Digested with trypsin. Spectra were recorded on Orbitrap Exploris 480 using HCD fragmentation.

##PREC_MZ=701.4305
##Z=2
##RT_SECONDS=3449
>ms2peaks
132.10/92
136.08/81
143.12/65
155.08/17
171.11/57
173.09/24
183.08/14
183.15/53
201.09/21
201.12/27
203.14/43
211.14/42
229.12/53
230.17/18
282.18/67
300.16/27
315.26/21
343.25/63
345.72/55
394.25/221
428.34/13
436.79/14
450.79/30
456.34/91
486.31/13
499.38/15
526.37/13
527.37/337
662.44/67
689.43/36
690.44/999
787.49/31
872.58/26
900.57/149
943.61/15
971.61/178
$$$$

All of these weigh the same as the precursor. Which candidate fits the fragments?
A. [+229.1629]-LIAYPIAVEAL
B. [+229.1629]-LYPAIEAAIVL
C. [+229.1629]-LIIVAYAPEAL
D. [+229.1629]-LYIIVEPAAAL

[+229.1629]-LIAYPIAVEAL, listed as A. b and y ions that find a matching peak: 9 for A, 3 for B, 4 for C and 3 for D.

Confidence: 0.99
Peak assignments: 132.10 is y1 | 203.14 is y2 | 343.25 is b1 | 456.34 is b2 | 527.37 is b3 | 690.44 is b4 | 787.49 is b5 | 900.57 is b6 | 971.61 is b7 | 315.26 is a1 | 428.34 is a2 | 499.38 is a3 | 662.44 is a4 | 872.58 is a6 | 943.61 is a7 | 143.12 is int(AV-CO) | 171.11 is int(AV) | 173.09 is int(EA-CO) | 183.08 is int(EA-H2O) | 183.15 is int(PI-CO) | 201.09 is int(EA) | 201.12 is int(VE-CO) | 211.14 is int(PI) | 229.12 is int(VE) | 282.18 is int(PIA) | 300.16 is int(AVE) | 136.08 is imm. Y | 230.17 is tag ion